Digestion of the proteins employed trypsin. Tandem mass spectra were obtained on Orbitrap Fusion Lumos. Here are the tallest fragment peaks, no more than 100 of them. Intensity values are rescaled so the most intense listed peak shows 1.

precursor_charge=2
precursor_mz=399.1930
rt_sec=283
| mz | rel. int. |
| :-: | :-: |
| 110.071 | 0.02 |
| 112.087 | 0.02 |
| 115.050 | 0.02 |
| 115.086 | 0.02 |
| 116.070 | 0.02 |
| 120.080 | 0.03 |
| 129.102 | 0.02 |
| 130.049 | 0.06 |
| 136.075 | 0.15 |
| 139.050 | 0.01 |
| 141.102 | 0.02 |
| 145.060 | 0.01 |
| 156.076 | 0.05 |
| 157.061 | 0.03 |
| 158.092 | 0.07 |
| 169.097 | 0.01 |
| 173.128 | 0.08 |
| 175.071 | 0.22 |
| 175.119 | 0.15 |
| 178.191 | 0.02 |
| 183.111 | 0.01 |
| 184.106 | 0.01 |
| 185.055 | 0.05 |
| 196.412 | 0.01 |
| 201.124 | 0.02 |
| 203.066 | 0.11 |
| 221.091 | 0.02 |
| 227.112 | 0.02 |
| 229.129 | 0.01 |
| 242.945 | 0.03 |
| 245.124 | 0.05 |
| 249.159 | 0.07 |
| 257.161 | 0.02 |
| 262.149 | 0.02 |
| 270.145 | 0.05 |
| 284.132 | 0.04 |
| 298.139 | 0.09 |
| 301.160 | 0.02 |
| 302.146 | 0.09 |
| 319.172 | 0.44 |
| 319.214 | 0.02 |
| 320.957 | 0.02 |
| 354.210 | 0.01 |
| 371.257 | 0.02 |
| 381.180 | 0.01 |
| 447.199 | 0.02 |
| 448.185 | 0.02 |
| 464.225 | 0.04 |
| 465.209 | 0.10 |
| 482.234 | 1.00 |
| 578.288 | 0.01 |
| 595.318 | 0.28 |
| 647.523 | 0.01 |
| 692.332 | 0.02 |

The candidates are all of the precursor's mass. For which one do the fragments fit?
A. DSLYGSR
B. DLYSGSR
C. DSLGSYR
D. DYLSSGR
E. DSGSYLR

DSLYGSR, listed as A.

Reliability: 95%
Matched peaks:
112.087	imm R-NH3
136.075	imm Y
145.060	int GS
158.092	y1-NH3
173.128	int SL-CO
175.071	a2
175.119	y1
183.111	int SL-H2O
185.055	b2-H2O
201.124	int SL
203.066	b2
221.091	int YG
245.124	y2-NH3
262.149	y2
298.139	b3-H2O
301.160	y3-H2O
302.146	y3-NH3
319.172	y3
464.225	y4-H2O
465.209	y4-NH3
482.234	y4
578.288	y5-NH3
595.318	y5